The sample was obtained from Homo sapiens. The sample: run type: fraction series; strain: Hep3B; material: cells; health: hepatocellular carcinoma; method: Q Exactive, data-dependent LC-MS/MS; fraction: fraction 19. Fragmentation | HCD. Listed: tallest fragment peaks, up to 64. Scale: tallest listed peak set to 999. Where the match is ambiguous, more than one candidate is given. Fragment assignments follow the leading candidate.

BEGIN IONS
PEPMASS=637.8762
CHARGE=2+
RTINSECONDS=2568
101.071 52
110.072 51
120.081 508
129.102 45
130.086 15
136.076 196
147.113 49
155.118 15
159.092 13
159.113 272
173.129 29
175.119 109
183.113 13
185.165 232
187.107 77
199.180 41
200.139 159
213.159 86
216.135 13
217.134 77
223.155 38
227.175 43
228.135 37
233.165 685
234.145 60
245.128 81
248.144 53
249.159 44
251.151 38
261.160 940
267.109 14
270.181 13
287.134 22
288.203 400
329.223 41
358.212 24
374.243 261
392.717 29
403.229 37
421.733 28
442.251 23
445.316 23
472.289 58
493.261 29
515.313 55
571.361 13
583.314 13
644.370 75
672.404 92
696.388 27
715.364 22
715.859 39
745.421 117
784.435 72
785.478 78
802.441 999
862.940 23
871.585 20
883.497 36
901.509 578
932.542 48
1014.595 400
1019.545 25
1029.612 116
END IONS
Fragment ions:
  101.071 imm Q
  120.081 imm F
  175.119 y1
  185.165 internal-LV-CO
  199.180 internal-LL-CO
  213.159 internal-LV
  227.175 internal-LL
  233.165 a2
  261.160 b2
  270.181 internal-LVG
  287.134 internal-GTQ
  288.203 y2
  374.243 b3
  392.717 y7-H2O^2+
  403.229 y3
  442.251 y8-H2O^2+
  644.370 y5
  745.421 y6
  784.435 y7-H2O
  802.441 y7
  883.497 y8-H2O
  901.509 y8
  1014.595 y9
Proposed sequence: FLLVGTQIDLR - 99%
Modifications: none
Elemental formula: C59H99N15O16
Precursor error: -1.2 ppm
Bond coverage: 8 of 10
Protein match: Cell division control protein 42 homolog (CDC42, P60953)
Species: Homo sapiens
Observed mass: 1273.738 Da